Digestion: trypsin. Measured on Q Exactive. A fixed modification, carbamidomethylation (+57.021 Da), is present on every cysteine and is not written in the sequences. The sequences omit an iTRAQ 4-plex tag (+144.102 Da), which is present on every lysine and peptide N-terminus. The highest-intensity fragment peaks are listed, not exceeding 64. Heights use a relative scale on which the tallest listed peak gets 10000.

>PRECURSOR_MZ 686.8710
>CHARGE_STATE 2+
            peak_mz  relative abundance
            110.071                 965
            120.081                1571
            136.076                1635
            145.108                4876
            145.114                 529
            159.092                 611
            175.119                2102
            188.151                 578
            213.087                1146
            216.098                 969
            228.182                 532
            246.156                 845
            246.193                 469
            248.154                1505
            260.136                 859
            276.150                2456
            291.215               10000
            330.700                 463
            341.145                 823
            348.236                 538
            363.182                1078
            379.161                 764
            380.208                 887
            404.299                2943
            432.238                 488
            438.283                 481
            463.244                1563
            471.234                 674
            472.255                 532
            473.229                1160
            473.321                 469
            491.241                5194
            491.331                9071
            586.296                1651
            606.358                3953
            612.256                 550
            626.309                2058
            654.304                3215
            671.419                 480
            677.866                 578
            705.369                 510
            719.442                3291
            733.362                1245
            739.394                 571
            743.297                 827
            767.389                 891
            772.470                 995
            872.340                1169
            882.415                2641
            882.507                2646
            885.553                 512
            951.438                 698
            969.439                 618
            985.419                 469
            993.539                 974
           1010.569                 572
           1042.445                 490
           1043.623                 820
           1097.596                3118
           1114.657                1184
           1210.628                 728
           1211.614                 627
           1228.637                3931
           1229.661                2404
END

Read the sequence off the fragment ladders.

Precursor record: m/z 686.8710 | charge 2+ | neutral mass 1371.727 Da.

Stepping through the y ions from the C-terminus, beginning from water plus a proton (19.018):
y1 291.215: +272.197 = K(+144.10)
y2 404.299: +113.084 = L/I
y3 491.331: +87.032 = S
y4 606.358: +115.027 = D
y5 719.442: +113.084 = L/I
y6 882.507: +163.065 = Y
y7 1010.569: +128.062 = Q
y8 1097.596: +87.027 = S
From the last y ion to the whole peptide (MH+): 275.14 = M with the terminal +144.10

b series, read from the N-terminus, starting from a proton (1.007):
b1 276.150: +275.143 = M with the terminal +144.10
b2 363.182: +87.032 = S
b3 491.241: +128.059 = Q
b4 654.304: +163.063 = Y
b5 767.389: +113.085 = L/I
b6 882.415: +115.026 = D
b7 969.439: +87.024 = S
Mass difference, last b ion to MH+ minus H2O: 385.29 = a gap consistent with K(+144.10) + L/I

So the match is MSQYLDSLK, and its mass works out to 1371.731 Da. The ladders do not distinguish L from I.

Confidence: near certain, 99%
Peaks accounted for: Imm-Y = 136.076, intact tag = 145.108, SQ internal = 216.098, a(1) = 248.154, b(1) = 276.150, y(1) = 291.215, b(2) = 363.182, SQY internal = 379.161, y(2) = 404.299, a(3) = 463.244, b(3)-H2O = 473.229, y(3)-H2O = 473.321, b(3) = 491.241, y(3) = 491.331, y(4) = 606.358, a(4) = 626.309, b(4) = 654.304, precursor-H2O++ = 677.866, y(5) = 719.442, a(5) = 739.394, b(5) = 767.389, b(6) = 882.415, y(6) = 882.507, b(7)-H2O = 951.438, b(7) = 969.439, y(7)-NH3 = 993.539, y(7) = 1010.569, y(8) = 1097.596